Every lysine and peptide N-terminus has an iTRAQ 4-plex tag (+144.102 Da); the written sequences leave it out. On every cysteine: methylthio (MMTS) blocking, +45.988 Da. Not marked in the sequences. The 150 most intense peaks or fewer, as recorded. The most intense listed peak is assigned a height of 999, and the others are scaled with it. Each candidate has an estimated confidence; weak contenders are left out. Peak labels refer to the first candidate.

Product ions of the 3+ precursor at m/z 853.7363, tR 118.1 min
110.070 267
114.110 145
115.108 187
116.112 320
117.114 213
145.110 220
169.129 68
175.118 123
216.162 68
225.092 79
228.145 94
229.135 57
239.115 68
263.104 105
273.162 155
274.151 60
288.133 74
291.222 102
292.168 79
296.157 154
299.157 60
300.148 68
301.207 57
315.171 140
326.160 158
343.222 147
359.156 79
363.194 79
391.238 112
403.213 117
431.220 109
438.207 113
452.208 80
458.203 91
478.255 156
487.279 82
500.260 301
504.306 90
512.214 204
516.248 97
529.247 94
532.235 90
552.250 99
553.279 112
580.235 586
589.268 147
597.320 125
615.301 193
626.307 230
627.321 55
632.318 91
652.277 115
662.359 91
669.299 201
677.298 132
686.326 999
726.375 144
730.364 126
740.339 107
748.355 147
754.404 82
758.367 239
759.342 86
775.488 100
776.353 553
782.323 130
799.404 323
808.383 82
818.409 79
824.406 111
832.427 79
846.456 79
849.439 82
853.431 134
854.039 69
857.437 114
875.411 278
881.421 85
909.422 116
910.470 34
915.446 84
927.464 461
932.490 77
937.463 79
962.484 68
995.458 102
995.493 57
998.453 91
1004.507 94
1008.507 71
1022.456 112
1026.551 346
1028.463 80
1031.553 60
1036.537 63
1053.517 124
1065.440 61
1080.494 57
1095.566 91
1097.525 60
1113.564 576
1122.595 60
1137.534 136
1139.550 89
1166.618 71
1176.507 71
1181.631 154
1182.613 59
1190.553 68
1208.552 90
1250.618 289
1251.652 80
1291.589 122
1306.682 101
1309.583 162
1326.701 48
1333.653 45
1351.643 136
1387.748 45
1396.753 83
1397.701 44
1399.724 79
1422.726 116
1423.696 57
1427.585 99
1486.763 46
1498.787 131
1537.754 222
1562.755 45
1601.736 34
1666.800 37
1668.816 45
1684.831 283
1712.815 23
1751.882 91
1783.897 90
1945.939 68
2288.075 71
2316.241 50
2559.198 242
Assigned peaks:
175.118 → y1 +R
589.268 → y6
686.326 → y7 +P
799.404 → y8 +L
927.464 → y9 +Q
1026.551 → y10 +V
1113.564 → y11 +S
1250.618 → y12 +H
1422.726 → y14 +AT
1537.754 → y15 +D
1684.831 → y16 +F
1783.897 → y17 +V
580.235 → b4
677.298 → b5 +P
776.353 → b6 +V
875.411 → b7 +V
1137.534 → b9 +FD
1208.552 → b10 +A
1309.583 → b11 +T
937.463 → b16(2+)
458.203 → y4-17
669.299 → y7-17
1008.507 → y10-18
1095.566 → y11-18
1333.653 → y13-18
1666.800 → y16-18
759.342 → b6-17
1190.553 → b10-18
1291.589 → b11-18
808.383 → b14-17(2+)
239.115 → internal TH
263.104 → internal FD
512.214 → internal PGGQGD
110.070 → imm. H
145.110 → whole tag
114.110 → reporter
115.108 → reporter
116.112 → reporter
117.114 → reporter
Top hit: QTGCPVVFDATHSVQLPGGQGDR (confidence 99%)
Modifications: only the fixed ones | Formula: C105[13C]3H171N32[15N]O35S2 | Calculated mass: 2558.2128 Da | Error: -10.0 ppm | Bond coverage: 15 of 22 | Organism: Acidithiobacillus ferrooxidans

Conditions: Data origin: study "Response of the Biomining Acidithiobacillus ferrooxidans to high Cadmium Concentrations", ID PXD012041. Biological source: Acidithiobacillus ferrooxidans ATCC 53993. The study asks how the biomining acidophile Acidithiobacillus ferrooxidans ATCC 53993 copes with high cadmium concentrations. Cells grown without cadmium, cells adapted to 100 mM CdSO4 and cells given a 60 min shock in 75 mM CdSO4 were compared by iTRAQ 4-plex quantitative proteomics. The three labelled samples were pooled into one mix, which was injected three times as technical replicates. Sample conditions: strain: ATCC 53993; material: cells; itraq mix: control (114), adapted to 100 mM CdSO4 (115), 60 min shock in 75 mM CdSO4 (116). Peptides were generated by digestion with trypsin. Instrument of acquisition: TripleTOF 5600.